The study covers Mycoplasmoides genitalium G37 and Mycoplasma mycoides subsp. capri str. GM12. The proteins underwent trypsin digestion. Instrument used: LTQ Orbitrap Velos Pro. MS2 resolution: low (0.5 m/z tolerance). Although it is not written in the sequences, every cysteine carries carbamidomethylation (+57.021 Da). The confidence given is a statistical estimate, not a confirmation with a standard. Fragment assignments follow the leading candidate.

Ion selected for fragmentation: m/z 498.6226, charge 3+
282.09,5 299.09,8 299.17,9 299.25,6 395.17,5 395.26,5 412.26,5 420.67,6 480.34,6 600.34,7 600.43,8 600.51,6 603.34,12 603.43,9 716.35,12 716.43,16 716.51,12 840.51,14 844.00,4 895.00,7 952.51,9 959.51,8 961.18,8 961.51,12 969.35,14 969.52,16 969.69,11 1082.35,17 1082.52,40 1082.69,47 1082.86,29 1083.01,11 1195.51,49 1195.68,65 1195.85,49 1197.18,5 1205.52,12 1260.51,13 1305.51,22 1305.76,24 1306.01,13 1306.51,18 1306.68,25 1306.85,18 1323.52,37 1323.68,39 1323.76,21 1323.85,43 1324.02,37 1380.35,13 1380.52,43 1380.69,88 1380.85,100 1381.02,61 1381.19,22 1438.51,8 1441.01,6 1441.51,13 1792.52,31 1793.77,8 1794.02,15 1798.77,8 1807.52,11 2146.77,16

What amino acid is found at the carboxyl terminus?
That is lysine (K).

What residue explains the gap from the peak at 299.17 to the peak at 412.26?
It works out to 113.09, which fits leucine or isoleucine (L/I) (residue mass 113.08).

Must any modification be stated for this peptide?
No, none.

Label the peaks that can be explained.
282.09: b3-NH3
299.17: b3
395.26: b4-NH3
412.26: b4
420.67: y8 2+
603.34: b11 2+
840.51: y8
952.51: y9-NH3
969.52: y9
1082.69: y10
1195.68: y11
1205.52: b11
1305.76: y12-H2O
1306.68: y12-NH3
1323.85: y12
1380.85: y13

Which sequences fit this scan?
IGQILEIHLGMAAK (confidence 98%)

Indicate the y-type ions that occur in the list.
y8, y9, y10, y11, y12 and y13.

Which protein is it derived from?
DNA-directed RNA polymerase subunit beta (rpoB, Q6MRX6, Mycoplasma mycoides), residues 1044 to 1057.

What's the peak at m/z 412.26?
m/z 412.26 = b4; the first 4 residues (IGQI), charge 1+.